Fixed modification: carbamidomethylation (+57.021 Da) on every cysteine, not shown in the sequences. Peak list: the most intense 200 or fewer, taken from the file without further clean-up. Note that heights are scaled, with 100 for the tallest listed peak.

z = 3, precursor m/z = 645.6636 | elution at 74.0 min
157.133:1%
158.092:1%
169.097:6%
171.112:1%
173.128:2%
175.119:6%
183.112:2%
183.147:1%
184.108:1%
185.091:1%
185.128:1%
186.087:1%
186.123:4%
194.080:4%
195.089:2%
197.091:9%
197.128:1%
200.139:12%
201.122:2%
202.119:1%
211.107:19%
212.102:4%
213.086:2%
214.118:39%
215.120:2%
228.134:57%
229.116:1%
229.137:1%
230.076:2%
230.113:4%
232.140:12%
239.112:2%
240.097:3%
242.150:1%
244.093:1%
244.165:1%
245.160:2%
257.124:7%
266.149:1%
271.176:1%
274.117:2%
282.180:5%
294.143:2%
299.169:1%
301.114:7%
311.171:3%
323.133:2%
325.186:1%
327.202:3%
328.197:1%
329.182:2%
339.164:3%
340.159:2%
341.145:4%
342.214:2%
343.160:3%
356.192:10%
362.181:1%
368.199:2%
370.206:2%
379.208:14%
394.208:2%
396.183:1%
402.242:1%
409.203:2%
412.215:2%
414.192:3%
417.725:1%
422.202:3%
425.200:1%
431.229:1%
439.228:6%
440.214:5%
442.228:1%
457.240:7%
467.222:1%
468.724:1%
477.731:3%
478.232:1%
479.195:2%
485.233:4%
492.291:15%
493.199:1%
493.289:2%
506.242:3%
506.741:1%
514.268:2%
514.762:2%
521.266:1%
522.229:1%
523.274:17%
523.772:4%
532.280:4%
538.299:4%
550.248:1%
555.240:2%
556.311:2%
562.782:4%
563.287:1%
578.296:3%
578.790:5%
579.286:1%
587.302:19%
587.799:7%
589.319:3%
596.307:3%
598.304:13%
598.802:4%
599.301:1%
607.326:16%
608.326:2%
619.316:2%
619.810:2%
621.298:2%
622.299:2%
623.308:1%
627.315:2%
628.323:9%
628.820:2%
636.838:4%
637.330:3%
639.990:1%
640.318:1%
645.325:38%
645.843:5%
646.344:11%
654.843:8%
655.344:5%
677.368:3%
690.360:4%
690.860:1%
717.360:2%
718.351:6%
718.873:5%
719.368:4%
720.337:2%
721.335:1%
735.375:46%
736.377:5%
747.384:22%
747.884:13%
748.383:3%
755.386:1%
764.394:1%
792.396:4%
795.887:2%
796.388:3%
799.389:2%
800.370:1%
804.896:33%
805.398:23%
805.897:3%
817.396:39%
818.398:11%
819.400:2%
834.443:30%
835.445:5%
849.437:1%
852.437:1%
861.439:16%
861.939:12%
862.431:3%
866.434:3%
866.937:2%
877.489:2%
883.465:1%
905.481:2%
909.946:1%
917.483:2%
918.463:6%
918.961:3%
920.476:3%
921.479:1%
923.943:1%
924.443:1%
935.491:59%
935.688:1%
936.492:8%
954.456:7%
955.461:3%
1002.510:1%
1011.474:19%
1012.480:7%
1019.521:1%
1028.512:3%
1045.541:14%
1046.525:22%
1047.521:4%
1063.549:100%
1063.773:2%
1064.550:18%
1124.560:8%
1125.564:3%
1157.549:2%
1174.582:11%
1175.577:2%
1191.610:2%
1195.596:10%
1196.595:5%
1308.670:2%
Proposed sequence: VNIDGGAIALGHPLGASGCR (99%)
PTMs: only the fixed ones
Theoretical neutral mass: 1933.9792 Da
Error: -5.3 ppm
Share of listed intensity explained: 33%
Neutral mass: 1933.969 Da
Order not fixed by the main ion series: L14-C19
Matched peaks: 158.092 -> y1-NH3 | 175.119 -> y1 | 186.087 -> GGA internal | 186.123 -> a2 | 197.091 -> b2-NH3 | 214.118 -> b2 | 215.120 -> b2 isotope | 230.076 -> DGG internal | 242.150 -> GAI internal | 299.169 -> GGAI internal | 301.114 -> DGGA internal | 327.202 -> b3 | 329.182 -> LGAS internal | 343.160 -> NID internal | 409.203 -> y8++ | 425.200 -> b4-NH3 | 442.228 -> b4 | 468.724 -> y9-H2O++ | 477.731 -> y9++ | 478.232 -> y9++ isotope | 506.242 -> y10++ | 506.741 -> y10++ isotope | 562.782 -> y11++ | 563.287 -> y11++ isotope | 598.304 -> y12++ | 598.802 -> y12++ isotope | 599.301 -> y12++ 2nd isotope | 627.315 -> b7 | 639.990 -> precursor-NH3+++ | 640.318 -> precursor-NH3+++ isotope | 654.843 -> y13++ | 655.344 -> y13++ isotope | 690.360 -> y14++ | 690.860 -> y14++ isotope | 718.873 -> y15++ | 719.368 -> y15++ isotope | 720.337 -> y7 | 721.335 -> y7 isotope | 747.384 -> y16++ | 747.884 -> y16++ isotope | 748.383 -> y16++ 2nd isotope | 795.887 -> y17-H2O++ | 796.388 -> y17-NH3++ | 799.389 -> y8-H2O | 800.370 -> y8-NH3 | 804.896 -> y17++ | 805.398 -> y17++ isotope | 805.897 -> y17++ 2nd isotope | 817.396 -> y8 | 818.398 -> y8 isotope | 819.400 -> y8 2nd isotope | 852.437 -> y18-H2O++ | 861.439 -> y18++ | 861.939 -> y18++ isotope | 909.946 -> y19-NH3++ | 918.463 -> y19++ | 918.961 -> y19++ isotope | 954.456 -> y9 | 955.461 -> y9 isotope | 1011.474 -> y10 | 1012.480 -> y10 isotope | 1124.560 -> y11 | 1125.564 -> y11 isotope | 1195.596 -> y12 | 1196.595 -> y12 isotope | 1308.670 -> y13
Further peaks fit a co-eluting peptide: VQQTVQDLFGR, charge 2, m/z 645.84; its peaks: 228.134 -> b2 | 232.140 -> y2 | 356.192 -> b3 | 379.208 -> y3 | 457.240 -> b4 | 492.291 -> y4 | 556.311 -> b5 | 735.375 -> y6 | 834.443 -> y7 | 935.491 -> y8 | 1063.549 -> y9 | 1191.610 -> y10

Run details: The sample was obtained from Cricetulus griseus. Enzymatic digestion was performed using trypsin. MS2 spectra: HCD, acquired on Orbitrap Eclipse.